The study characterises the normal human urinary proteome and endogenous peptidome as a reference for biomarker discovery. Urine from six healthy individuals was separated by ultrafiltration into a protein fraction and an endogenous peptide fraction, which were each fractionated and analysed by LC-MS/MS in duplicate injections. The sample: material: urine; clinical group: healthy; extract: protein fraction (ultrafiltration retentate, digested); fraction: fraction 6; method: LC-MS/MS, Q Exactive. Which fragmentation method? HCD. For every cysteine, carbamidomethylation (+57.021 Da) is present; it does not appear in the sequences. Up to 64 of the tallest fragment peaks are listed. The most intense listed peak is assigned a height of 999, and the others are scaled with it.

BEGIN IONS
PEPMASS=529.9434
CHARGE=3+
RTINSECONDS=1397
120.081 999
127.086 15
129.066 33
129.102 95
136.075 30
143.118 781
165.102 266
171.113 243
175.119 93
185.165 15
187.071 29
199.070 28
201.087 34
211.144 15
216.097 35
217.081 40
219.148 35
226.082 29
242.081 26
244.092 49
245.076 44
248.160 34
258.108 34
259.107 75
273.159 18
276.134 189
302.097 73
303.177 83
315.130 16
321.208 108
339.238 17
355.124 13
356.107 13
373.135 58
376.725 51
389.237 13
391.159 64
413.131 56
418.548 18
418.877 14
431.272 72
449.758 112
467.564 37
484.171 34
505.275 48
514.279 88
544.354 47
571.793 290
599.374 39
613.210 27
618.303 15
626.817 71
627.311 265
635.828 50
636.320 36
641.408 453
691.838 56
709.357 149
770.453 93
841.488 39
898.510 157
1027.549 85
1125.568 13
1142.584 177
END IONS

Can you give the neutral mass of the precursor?
A neutral mass of 1586.808 Da follows from (m/z − 1.00728) × 3.

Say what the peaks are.
175.119 y1 +R; 303.177 y2 +Q; 431.272 y3 +K; 544.354 y4 +L; 641.408 y5 +P; 321.208 y5^2; 770.453 y6 +E; 841.488 y7 +A; 898.510 y8 +G; 449.758 y8^2; 1027.549 y9 +E; 514.279 y9^2; 1142.584 y10 +D; 571.793 y10^2; 635.828 y11^2 +Q; 709.357 y12^2 +F; 171.113 b2 +AV; 376.725 y6-18^2; 505.275 y9-18^2; 626.817 y11-18^2; 627.311 y11-17^2; 143.118 a2; 129.066 int. GA; 187.071 int. EG; 201.087 int. AE; 211.144 int. PL; 216.097 int. QD-28; 217.081 int. DE-28; 244.092 int. QD; 245.076 int. DE; 258.108 int. EGA; 276.134 int. FQ; 302.097 int. DEG; 339.238 int. PLK; 355.124 int. QDE-18; 373.135 int. QDE; 391.159 int. FQD; 120.081 imm(F)

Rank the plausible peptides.
- AVFQDEGAEPLKQR (confidence 99%)

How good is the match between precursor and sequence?
That is an error of +2.0 ppm, since the calculated m/z is 529.9424.